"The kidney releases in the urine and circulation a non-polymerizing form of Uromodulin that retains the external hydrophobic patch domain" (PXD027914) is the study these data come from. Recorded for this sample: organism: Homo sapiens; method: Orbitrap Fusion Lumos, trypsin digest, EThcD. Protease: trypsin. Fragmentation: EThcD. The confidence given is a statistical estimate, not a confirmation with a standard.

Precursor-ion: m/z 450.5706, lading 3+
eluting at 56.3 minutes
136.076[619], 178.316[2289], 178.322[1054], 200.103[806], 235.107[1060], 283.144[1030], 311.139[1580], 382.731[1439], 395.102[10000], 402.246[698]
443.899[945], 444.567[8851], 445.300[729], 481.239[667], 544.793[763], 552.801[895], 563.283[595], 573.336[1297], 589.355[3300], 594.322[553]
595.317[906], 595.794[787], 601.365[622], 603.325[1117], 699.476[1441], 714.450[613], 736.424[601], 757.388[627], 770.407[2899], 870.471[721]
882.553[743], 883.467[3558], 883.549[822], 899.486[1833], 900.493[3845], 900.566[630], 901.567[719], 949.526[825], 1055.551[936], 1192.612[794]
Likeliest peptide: SGTAYLFLANHR
Confidence: 0.99
Formula: C61H92N18O17; Precursor error: +0.9 ppm; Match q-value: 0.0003; Observed mass: 1348.690 Da; Residues whose order the peaks leave open: S1-G2, A4-F7, A9-N10
Marked peaks: 552.801 y(9)(2+); 603.325 y(10)(2+) +T; 481.239 z(4); 594.322 z(5) +L; 544.793 z(9)(2+); 595.317 z(10)(2+) +T; 757.388 c(7); 870.471 c(8) +L; 1055.551 c(10) +AN; 1192.612 c(11) +H; 444.567 precursor-H2O(3+); 136.076 immonium Y